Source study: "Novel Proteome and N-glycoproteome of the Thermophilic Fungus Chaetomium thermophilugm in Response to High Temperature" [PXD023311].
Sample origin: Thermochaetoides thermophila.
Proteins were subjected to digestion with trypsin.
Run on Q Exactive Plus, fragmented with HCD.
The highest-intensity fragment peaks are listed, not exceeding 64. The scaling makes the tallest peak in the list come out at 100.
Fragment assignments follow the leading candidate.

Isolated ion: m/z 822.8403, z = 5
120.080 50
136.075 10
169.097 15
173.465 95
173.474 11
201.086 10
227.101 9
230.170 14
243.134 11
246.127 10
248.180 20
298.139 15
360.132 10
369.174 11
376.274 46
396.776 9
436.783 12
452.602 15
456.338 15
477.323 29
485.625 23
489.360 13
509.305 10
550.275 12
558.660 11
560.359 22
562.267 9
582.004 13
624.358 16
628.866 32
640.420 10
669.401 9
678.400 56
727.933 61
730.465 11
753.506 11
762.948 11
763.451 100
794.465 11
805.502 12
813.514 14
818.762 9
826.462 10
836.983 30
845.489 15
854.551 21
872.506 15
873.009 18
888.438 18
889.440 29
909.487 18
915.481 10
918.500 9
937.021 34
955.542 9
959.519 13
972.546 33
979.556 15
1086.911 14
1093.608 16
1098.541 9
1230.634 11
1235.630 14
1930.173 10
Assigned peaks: imm. F 120.080, AE internal 201.086, PE internal 227.101, cleaved tag 230.170, LE internal 243.134, QAC[Carbamidomethyl] internal 360.132, y1 376.274, b4^2 436.783, y2 477.323, y3-64 560.359, y3 624.358, b8^2 628.866, b9-18^2 669.401, b9^2 678.400, b10^2 727.933, y5-64 730.465, b11^2 763.451, y5 794.465, b12^2 836.983, y6-64 845.489, b4-18 854.551, b13^2 872.506, b13^2 13C 873.009, y6 909.487, b14^2 937.021, b15^2 972.546, b17^2 1093.608
Match: [TMT6plex]-GK[TMT6plex]LDGTPEVVAFAEALEQAC[Carbamidomethyl]IDTVDIDGIM[Oxidation]TK[TMT6plex] (probable)
Precursor error: +3.2 ppm | Share of listed intensity explained: 56% | Cleavages seen: 15 of 31 | From protein: Isocitrate dehydrogenase [NADP] (CTHT_0046180, G0S9K2) | Measured neutral mass: 4109.165 Da | Stretches of unproven order: G1-D4, G5-E8, L16-E17, Q18-I26, G28-I29